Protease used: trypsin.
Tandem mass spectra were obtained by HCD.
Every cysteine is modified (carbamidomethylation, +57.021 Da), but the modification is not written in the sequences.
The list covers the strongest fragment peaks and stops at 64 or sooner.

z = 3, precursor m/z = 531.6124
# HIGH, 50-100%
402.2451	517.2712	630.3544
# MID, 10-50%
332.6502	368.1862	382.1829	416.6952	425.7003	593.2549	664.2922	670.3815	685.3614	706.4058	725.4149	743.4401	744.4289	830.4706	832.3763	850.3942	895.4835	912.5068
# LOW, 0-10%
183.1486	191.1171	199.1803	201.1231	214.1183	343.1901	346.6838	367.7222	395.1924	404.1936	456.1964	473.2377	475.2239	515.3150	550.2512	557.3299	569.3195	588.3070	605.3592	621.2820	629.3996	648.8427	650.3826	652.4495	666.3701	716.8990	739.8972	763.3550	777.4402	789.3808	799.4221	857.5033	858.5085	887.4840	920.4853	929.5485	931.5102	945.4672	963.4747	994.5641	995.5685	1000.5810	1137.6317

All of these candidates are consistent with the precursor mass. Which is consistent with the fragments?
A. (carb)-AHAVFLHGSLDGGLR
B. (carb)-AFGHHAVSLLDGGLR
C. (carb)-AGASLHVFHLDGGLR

(B)
b and y ions that find a matching peak: 5 for A, 19 for B and 5 for C.

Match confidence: very high, 99%
Assignments:
mz,ion
201.1231,int. SL
332.6502,b6++
382.1829,b7++
402.2451,y4
416.6952,b8-H2O++
425.7003,b8++
456.1964,b4
473.2377,b9-H2O++
517.2712,y5
569.3195,y11++
593.2549,b5
630.3544,y6
664.2922,b6
739.8972,y14++
743.4401,y7
763.3550,b7
830.4706,y8
832.3763,b8-H2O
850.3942,b8
912.5068,y9-NH3
929.5485,y9
945.4672,b9-H2O
963.4747,b9
1000.5810,y10
1137.6317,y11